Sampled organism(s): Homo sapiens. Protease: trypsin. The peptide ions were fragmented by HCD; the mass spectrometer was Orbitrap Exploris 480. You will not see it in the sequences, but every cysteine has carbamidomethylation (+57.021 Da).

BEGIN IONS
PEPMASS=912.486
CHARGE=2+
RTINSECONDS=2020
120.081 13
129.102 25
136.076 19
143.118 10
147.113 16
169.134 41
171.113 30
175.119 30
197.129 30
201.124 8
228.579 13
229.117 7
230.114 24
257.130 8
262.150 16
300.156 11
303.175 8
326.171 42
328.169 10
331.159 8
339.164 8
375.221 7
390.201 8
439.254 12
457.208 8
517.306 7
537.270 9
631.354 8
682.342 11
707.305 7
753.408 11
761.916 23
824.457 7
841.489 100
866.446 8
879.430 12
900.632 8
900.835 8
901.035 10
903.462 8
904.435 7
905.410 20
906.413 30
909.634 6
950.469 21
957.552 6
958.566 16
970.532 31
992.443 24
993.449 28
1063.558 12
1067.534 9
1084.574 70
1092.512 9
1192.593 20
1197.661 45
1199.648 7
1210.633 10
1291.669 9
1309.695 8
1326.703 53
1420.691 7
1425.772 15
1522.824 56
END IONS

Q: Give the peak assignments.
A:
175.119	y1 +R
303.175	y2 +Q
517.306	y4 +TL
631.354	y5 +N
841.489	y7 +PL
970.532	y8 +E
1084.574	y9 +N
1197.661	y10 +L
1326.703	y11 +E
1425.772	y12 +V
1522.824	y13 +P
761.916	y13^2+
171.113	b2 +VA
824.457	y7-NH3
753.408	y13-NH3^2+
143.118	a2
169.134	internal PV-CO
197.129	internal PV
201.124	internal VE-CO
229.117	internal VE
326.171	internal PVE
328.169	internal MPV
439.254	internal PVEL
682.342	internal PVELNE

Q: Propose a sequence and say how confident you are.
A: VAMPVELNEPLNTLQR (confident, 99%)
Likely co-fragmented peptide: LYQEVEIASVDAFQGR/2 at m/z 912.96, with y8 879.430, y9 950.469, y10 1063.558, y11 1192.593, y12 1291.669